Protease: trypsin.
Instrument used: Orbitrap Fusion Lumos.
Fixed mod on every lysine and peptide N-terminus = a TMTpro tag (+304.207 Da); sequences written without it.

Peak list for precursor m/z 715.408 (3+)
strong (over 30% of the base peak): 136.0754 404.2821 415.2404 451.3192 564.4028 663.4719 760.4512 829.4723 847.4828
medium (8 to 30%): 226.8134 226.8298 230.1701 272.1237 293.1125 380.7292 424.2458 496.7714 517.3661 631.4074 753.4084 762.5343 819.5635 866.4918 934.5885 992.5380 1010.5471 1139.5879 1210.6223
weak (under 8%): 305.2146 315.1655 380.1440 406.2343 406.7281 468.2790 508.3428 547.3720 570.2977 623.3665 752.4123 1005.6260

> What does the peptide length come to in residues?
Its length is 14 residues.

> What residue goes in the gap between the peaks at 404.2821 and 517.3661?
The gap amounts to 113.0840; the matching residue is leucine or isoleucine (L/I) at residue mass 113.0841.

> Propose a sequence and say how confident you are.
1) VLNESYEAN(+0.98)GVVLK - 0.99

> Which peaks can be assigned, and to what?
136.0754 is immonium Y, 272.1237 is int N(+0.98)GV, 293.1125 is int YE, 305.2146 is cleaved tag, 380.1440 is int ESY, 404.2821 is b1, 451.3192 is y1, 517.3661 is b2, 547.3720 is y2-NH3, 564.4028 is y2, 631.4074 is b3, 663.4719 is y3, 760.4512 is b4, 762.5343 is y4, 819.5635 is y5, 829.4723 is b5-H2O, 847.4828 is b5, 934.5885 is y6, 992.5380 is b6-H2O, 1005.6260 is y7, 1010.5471 is b6, 1139.5879 is b7, 1210.6223 is b8

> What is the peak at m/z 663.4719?
m/z 663.4719 = y3; the last 3 residues (VLK), charge 1+.

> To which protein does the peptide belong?
GTPase HflX (hflX, Q6MIB6), residues 439 to 452.

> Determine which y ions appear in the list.
y1, y2, y3, y4, y5, y6 and y7.

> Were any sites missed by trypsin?
None.